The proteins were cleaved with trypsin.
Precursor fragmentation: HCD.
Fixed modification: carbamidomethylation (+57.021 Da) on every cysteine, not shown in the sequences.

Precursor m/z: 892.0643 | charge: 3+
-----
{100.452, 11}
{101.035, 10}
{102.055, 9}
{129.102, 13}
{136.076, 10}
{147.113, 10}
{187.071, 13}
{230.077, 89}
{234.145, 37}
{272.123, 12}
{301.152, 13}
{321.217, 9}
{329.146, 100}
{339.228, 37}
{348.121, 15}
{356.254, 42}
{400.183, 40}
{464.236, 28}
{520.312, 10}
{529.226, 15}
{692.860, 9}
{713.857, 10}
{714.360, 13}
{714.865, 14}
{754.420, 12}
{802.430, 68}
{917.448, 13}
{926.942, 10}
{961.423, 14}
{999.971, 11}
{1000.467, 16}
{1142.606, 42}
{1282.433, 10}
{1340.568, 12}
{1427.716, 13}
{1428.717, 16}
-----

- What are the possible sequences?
  1. (carb)-GEVAEM(ox)FSYEESNPKDPAAVTESK 0.90

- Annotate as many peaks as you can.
  147.113: y1 | 234.145: y2 | 464.236: y4 | 802.430: y8 | 1142.606: y11 | 999.971: y18²⁺ | 101.035: b1 | 230.077: b2 | 329.146: b3 | 400.183: b4 | 529.226: b5 | 129.102: y1-H2O | 301.152: a3 | 348.121: int. AEM(ox) | 102.055: immonium E | 136.076: immonium Y | 1000.467: y18²⁺ iso1

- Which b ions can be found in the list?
  b1, b2, b3, b4 and b5.